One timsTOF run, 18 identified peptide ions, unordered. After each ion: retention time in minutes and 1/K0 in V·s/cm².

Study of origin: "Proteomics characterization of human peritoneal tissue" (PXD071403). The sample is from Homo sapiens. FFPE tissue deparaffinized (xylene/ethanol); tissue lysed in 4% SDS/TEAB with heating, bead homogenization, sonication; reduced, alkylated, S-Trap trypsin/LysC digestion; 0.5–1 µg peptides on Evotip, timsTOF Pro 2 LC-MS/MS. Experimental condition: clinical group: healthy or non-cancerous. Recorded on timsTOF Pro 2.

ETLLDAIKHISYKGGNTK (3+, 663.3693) RT 26.5 min; 1/K0 = 0.889
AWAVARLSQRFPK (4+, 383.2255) RT 17.7 min; 1/K0 = 0.720
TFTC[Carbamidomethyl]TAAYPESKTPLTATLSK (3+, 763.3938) RT 20.8 min; 1/K0 = 0.915
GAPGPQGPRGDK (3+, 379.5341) RT 3.3 min; 1/K0 = 0.652
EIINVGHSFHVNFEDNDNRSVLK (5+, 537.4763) RT 23.5 min; 1/K0 = 0.846
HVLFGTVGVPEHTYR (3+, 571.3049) RT 16.5 min; 1/K0 = 0.914
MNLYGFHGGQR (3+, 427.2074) RT 13.4 min; 1/K0 = 0.743
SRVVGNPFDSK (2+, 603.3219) RT 10.8 min; 1/K0 = 0.926
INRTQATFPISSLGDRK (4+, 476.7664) RT 14.8 min; 1/K0 = 0.793
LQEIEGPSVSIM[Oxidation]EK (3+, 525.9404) RT 18.1 min; 1/K0 = 0.830
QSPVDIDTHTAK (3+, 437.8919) RT 8.0 min; 1/K0 = 0.737
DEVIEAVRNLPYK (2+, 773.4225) RT 23.9 min; 1/K0 = 1.023
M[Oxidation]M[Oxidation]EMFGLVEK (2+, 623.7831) RT 22.0 min; 1/K0 = 0.902
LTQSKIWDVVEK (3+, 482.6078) RT 19.4 min; 1/K0 = 0.741
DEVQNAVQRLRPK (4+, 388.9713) RT 15.2 min; 1/K0 = 0.691
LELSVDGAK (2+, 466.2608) RT 14.1 min; 1/K0 = 0.774
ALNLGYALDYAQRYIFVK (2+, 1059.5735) RT 38.4 min; 1/K0 = 1.276
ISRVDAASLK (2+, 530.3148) RT 7.7 min; 1/K0 = 0.870